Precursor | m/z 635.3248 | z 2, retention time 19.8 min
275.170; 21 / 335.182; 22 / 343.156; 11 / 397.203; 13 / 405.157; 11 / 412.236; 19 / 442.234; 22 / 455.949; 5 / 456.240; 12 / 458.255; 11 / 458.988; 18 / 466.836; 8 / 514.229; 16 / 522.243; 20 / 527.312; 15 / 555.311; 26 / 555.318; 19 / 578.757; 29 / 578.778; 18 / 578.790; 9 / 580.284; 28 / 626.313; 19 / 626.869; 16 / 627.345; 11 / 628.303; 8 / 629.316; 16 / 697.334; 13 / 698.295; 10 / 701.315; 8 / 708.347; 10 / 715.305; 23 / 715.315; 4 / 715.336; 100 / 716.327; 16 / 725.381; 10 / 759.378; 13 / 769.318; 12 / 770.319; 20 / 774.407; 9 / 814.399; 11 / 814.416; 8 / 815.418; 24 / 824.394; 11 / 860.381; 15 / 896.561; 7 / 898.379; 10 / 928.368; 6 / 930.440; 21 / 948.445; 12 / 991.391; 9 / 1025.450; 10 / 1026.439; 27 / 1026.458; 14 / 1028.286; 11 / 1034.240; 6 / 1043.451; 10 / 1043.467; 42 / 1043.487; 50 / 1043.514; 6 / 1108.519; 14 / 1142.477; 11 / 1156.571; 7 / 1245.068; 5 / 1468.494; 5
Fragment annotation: 715.336 (y6); 1043.467 (y9); 555.311 (b5); 275.170 (y2); 522.243 (y9++); 626.313 (p-H2O++); 412.236 (y3); 578.778 (y10++); 1026.458 (y9-NH3); 697.334 (y6-H2O); 456.240 (b4); 814.399 (y7); 725.381 (b7-H2O); 1025.450 (y9-H2O); 628.303 (y5); 1156.571 (y10)
Proposed peptide: LIDNVSTDHQK (99%)
Modifications: none
Formula: C53H88N16O20
Monoisotopic mass: 1268.6361 Da
Mass error: -0.8 ppm
Backbone bonds with an ion: 7 of 10
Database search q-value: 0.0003
Source protein: GTP-binding protein (NEF87_000136, A0ABY6HKA3)
Residues: 193-203
Observed mass: 1268.635 Da
Order not shown by the fragments: D3-N4, T7-D8, Q10-K11

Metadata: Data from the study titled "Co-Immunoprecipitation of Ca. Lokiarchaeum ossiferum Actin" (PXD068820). The material is from Candidatus Lokiarchaeum ossiferum. Proteins were proteolysed with trypsin. The spectra were recorded on timsTOF HT.